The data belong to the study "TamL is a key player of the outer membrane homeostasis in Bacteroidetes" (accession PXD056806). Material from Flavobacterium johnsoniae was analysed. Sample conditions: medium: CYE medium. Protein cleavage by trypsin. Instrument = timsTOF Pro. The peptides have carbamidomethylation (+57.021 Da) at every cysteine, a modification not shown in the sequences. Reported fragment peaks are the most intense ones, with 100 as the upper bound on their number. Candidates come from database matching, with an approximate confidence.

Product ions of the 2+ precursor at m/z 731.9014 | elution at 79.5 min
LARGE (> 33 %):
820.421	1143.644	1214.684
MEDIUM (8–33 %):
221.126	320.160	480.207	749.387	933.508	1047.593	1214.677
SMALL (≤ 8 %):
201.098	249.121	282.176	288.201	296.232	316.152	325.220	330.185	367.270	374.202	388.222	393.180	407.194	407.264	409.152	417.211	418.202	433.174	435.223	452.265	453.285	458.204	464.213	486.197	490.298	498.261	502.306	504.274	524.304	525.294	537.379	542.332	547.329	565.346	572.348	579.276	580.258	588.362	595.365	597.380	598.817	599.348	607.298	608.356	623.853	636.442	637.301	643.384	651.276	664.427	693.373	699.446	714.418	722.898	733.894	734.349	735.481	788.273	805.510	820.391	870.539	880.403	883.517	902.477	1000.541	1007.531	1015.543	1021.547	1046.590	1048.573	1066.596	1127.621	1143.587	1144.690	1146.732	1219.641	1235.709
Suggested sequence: TFAPIIAGIVSMDK 0.99
PTMs: none
Mass error: -1.3 ppm
Share of listed intensity explained: 66%
Bonds covered: 9 of 13
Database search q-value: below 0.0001
Residues the ladder does not order: T1-F2, G8-I9, M12-K14
Annotation:
ion	m/z
a2	221.126
b2	249.121
b3	320.160
y3	393.180
b4	417.211
internal VSMD	433.174
y4	480.207
y5	579.276
b6	643.384
b7	714.418
precursor-H2O(2+)	722.898
y7	749.387
y8	820.421
y9	933.508
y10	1046.590
y11	1143.644
y12	1214.684